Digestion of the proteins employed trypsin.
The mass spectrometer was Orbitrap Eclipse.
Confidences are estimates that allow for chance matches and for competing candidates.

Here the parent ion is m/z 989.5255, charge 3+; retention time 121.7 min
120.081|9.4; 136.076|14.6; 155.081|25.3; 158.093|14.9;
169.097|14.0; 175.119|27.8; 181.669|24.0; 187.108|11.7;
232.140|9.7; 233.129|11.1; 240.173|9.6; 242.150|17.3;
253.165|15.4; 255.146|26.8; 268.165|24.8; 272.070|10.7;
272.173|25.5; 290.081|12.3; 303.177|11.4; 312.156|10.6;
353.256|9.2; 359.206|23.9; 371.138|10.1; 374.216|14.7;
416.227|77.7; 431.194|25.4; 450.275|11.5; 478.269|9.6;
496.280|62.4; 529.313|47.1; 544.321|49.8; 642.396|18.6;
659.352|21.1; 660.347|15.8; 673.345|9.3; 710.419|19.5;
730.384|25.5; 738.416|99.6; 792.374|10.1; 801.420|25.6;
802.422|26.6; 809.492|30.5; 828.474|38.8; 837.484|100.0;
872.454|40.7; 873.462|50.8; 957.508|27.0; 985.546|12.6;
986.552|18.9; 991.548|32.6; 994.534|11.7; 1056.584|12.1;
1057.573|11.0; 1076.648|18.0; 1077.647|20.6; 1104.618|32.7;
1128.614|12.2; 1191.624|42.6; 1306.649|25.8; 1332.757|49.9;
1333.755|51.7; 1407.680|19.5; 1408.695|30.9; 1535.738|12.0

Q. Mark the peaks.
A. {"y1 +R": 175.119, "y2 +P": 272.173, "y3 +S": 359.206, "y4 +G": 416.227, "y5 +I": 529.313, "y6 +L": 642.396, "y7 +W": 828.474, "y8 +E": 957.508, "y10 +SF": 1191.624, "y11 +D": 1306.649, "y12 +T": 1407.680, "y13 +Q": 1535.738, "b6": 738.416, "b7 +V": 837.484, "b12": 1332.757, "y1-NH3": 158.093, "y2-NH3": 255.146, "b2-NH3": 253.165, "a6": 710.419, "a7": 809.492, "PG internal": 155.081, "PGL internal": 268.165, "PGLLD internal": 496.280, "immonium F": 120.081, "b12 13C": 1333.755, "y12 13C": 1408.695}

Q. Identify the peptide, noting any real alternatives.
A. {"LREPLEVPGLLDVQTDSFEWLIGSPR": "almost certain, 99%"}
Likely interfering peptide: EC[Carbamidomethyl]VLGSELSPYTPAFDLQQAC[Carbamidomethyl]GTGLQAAIAAADGIAAGR, 4+, precursor 988.23. Ions: y2 232.140, b2 290.081, y3 303.177, y4 374.216, y6 544.321, y7 659.352, y8 730.384, y9 801.420, y11 985.546, y12 1056.584